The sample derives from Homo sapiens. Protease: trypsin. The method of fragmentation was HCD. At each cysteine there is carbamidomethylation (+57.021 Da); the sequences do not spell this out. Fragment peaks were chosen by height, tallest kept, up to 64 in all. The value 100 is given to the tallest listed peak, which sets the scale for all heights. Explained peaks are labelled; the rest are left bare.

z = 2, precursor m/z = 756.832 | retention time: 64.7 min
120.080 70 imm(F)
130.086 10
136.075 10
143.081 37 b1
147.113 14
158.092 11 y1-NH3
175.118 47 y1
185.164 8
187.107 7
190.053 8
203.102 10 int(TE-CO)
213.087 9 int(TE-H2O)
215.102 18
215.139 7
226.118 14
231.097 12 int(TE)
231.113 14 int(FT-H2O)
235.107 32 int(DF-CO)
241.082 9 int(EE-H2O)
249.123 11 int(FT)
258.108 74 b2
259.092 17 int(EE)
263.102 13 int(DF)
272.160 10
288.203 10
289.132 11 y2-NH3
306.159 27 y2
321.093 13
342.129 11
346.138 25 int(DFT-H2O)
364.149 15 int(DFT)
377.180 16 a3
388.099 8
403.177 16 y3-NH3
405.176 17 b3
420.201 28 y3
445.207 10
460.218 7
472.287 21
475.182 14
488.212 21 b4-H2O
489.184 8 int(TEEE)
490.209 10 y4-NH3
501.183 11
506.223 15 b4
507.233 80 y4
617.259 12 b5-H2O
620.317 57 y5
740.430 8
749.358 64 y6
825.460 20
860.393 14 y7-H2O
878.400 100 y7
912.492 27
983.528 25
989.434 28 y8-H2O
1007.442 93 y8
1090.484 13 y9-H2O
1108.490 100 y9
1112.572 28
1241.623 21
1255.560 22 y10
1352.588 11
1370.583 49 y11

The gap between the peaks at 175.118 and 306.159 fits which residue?
Gap 131.041: methionine (M), residue mass 131.040.

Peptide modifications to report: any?
The answer is yes: carbamylation on the N-terminus.

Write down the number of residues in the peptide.
It contains 12 residues.

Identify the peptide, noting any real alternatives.
[+43.0058]-VDFTEEEISNMR
Probability: 99%
Close rivals: none in contention

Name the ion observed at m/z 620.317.
The ion observed at m/z 620.317 is y5. It represents the last 5 residues (ISNMR), charge 1+.